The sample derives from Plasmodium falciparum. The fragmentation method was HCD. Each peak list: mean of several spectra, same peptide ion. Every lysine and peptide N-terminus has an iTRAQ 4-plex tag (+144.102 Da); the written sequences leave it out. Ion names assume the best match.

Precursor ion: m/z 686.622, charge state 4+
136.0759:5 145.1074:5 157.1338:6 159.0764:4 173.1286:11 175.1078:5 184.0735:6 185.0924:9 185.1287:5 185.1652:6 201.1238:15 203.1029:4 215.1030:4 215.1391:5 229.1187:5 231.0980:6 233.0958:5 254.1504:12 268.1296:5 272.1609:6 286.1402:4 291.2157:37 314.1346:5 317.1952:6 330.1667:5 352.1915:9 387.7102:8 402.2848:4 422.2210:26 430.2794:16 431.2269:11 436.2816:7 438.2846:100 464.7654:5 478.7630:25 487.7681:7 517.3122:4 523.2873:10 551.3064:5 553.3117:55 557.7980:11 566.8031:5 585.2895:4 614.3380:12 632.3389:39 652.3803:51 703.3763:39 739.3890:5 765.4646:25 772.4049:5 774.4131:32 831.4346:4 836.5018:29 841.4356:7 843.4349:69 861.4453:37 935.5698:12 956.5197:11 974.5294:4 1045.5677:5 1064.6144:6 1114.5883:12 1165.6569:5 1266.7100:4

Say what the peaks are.
y1+ = 291.2157, y2+ = 438.2846, y3+ = 553.3117, y4+ = 652.3803, y5+ = 765.4646, y6+ = 836.5018, y7+ = 935.5698, y8+ = 1064.6144, y9+ = 1165.6569, y10+ = 1266.7100, b2+ = 317.1952, b3+ = 430.2794, b4+ = 517.3122, b5+ = 632.3389, b6+ = 703.3763, b7+ = 774.4131, b8+ = 861.4453, b9+ = 974.5294, b10+ = 1045.5677, b8-H2O+ = 843.4349, b9-H2O+ = 956.5197, b11-H2O+ = 1114.5883, a3+ = 402.2848, internal AI-CO = 157.1338, internal AS = 159.0764, internal IS-CO = 173.1286, internal TT-CO = 175.1078, internal TT-H2O = 185.0924, internal AI = 185.1287, internal IS = 201.1238, internal TT = 203.1029, internal VD = 215.1030, internal EV = 229.1187, internal TE = 231.0980, internal MT = 233.0958, internal AIS-H2O = 254.1504, internal AIS = 272.1609, internal TEV = 330.1667, whole tag = 145.1074

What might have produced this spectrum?
- TAISDAASIASLMTTTEVAIVDFK, 99%

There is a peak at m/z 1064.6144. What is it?
Ion y8+ is the peak at m/z 1064.6144: the last 8 residues (EVAIVDFK), charge 1+.

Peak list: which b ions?
b2, b3, b4, b5, b6, b7, b8, b9 and b10.

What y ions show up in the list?
y1, y2, y3, y4, y5, y6, y7, y8, y9 and y10.